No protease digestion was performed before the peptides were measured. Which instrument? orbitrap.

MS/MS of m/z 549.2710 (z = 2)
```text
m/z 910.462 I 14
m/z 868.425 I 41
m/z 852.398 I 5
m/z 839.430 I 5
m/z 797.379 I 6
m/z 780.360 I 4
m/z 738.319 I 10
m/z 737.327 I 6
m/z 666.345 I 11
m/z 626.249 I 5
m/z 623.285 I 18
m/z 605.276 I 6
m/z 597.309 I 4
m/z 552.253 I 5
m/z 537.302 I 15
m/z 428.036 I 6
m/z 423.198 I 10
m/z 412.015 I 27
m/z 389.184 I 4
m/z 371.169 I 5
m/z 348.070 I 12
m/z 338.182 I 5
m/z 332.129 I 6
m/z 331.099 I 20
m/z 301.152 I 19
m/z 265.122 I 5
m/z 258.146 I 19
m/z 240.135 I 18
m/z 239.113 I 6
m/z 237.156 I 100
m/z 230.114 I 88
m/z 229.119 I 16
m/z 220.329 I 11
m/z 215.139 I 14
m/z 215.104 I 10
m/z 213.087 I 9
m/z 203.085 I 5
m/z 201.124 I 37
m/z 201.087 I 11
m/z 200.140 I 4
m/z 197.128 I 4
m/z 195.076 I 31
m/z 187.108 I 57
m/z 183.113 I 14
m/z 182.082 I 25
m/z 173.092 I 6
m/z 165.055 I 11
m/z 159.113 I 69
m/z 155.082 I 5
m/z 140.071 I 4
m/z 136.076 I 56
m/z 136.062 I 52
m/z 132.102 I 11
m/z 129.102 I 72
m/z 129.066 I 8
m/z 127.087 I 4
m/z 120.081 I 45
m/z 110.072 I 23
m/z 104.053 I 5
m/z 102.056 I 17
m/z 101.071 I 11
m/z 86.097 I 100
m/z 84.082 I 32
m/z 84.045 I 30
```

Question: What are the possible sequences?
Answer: TQAMEKYNI 0.99

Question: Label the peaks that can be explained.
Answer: 132.102 -> y1; 537.302 -> y4; 666.345 -> y5; 797.379 -> y6; 868.425 -> y7; 230.114 -> b2; 301.152 -> b3; 852.398 -> b7; 229.119 -> y2-17; 780.360 -> y6-17; 213.087 -> b2-17; 332.129 -> internal-AME; 389.184 -> internal-MEK; 552.253 -> internal-MEKY; 84.045 -> E-18 immonium; 84.082 -> K-17 immonium; 86.097 -> L/I immonium; 101.071 -> Q immonium; 102.056 -> E immonium; 104.053 -> M immonium; 136.076 -> Y immonium

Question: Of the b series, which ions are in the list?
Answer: b2, b3 and b7.

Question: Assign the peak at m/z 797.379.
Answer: m/z 797.379 corresponds to y6, i.e. the last 6 residues (MEKYNI), charge 1+.

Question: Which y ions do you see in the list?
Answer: y1, y4, y5, y6 and y7.

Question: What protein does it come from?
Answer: Dynein light chain 2, cytoplasmic (DYNLL2, Q96FJ2), residues 26 to 34.